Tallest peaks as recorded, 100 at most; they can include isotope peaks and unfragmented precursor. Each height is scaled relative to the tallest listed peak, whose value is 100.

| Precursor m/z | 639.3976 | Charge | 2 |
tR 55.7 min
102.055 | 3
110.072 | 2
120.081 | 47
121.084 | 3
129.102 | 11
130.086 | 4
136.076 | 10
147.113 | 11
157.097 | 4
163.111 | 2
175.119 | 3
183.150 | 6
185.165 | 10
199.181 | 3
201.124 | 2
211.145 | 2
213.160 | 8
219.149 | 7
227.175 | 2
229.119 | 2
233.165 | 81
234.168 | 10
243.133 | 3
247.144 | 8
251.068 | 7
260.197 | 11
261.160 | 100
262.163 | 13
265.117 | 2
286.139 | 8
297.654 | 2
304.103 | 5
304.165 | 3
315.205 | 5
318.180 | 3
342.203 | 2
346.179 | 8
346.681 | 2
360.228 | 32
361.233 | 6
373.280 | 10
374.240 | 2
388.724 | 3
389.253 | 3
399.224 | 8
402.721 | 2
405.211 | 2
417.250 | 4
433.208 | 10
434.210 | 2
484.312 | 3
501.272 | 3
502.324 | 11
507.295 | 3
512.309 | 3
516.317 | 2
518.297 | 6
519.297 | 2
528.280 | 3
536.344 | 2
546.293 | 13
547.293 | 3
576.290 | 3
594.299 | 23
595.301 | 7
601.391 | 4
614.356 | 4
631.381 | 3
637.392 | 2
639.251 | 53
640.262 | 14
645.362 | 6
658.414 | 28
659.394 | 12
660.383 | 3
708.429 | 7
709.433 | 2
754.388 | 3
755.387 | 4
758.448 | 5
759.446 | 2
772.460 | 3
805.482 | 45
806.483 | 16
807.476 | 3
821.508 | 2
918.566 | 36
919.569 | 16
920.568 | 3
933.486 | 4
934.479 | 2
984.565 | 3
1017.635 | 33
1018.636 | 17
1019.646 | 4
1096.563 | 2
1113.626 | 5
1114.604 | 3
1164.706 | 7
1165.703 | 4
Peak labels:
- 147.113: y1 +K
- 260.197: y2 +L
- 373.280: y3 +I
- 502.324: y4 +E
- 601.391: y5 +V
- 658.414: y6 +G
- 805.482: y7 +F
- 918.566: y8 +L
- 1017.635: y9 +V
- 1164.706: y10 +F
- 261.160: b2 +IF
- 360.228: b3 +V
- 129.102: y1-H2O
- 130.086: y1-NH3
- 484.312: y4-H2O
- 659.394: b6-H2O
- 233.165: a2
- 157.097: int GV
- 185.165: int VL-CO
- 199.181: int IL-CO
- 201.124: int VE-CO
- 213.160: int VL
- 219.149: int FV-CO
- 227.175: int IL
- 229.119: int VE
- 243.133: int EI
- 247.144: int FV
- 286.139: int GVE
- 304.165: int FGV
- 318.180: int LFG
- 342.203: int VEI
- 399.224: int GVEI
- 417.250: int VLFG
- 433.208: int FGVE
- 507.295: int FVLF
- 102.055: immonium E
- 120.081: immonium F
- 121.084: immonium F 13C
- 234.168: a2 13C
- 262.163: b2 13C
- 361.233: b3 13C
- 434.210: int FGVE 13C
- 806.483: y7 13C
- 919.569: y8 13C
- 920.568: y8 13C2
- 1018.636: y9 13C
- 1019.646: y9 13C2
- 1165.703: y10 13C
Candidate: IFVLFGVEILK 0.99
Mods: none; Formula: C65H104N12O14; Precursor mass error: +0.9 ppm; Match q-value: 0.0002; Measured neutral mass: 1276.781 Da
Likely co-fragmented peptide: ERPPNPIEYLATYLLK (3+), giving y4 536.344, b5 594.299, y5 637.392, y6 708.429, y7 821.508

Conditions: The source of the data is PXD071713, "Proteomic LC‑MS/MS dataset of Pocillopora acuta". This sample is of Pocillopora acuta origin. Conditions of this sample: material: whole larvae (pool of 10); time: stage 4 settler. The proteins underwent trypsin digestion. The instrument was Q Exactive HF, and the fragmentation method was HCD.